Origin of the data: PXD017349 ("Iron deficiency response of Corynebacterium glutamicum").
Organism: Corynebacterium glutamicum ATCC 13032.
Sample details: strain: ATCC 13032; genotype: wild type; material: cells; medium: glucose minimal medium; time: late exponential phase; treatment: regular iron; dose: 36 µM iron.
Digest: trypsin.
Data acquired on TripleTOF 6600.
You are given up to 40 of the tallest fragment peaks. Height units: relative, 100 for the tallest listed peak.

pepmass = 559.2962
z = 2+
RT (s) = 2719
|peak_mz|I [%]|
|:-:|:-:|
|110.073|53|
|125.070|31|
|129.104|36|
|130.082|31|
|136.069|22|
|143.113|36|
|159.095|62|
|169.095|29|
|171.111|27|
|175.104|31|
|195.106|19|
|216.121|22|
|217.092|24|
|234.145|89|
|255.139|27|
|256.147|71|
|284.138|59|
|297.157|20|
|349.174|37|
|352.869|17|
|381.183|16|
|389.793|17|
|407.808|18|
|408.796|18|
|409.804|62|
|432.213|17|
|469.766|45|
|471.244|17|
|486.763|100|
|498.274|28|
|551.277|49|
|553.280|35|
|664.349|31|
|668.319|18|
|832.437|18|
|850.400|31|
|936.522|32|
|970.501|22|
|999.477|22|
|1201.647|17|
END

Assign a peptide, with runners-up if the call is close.
VAPWLTTDSK, 0.99

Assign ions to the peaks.
234.145 y(2), 349.174 y(3), 551.277 y(5), 664.349 y(6), 171.111 b(2), 129.104 y(1)-H2O, 432.213 y(4)-H2O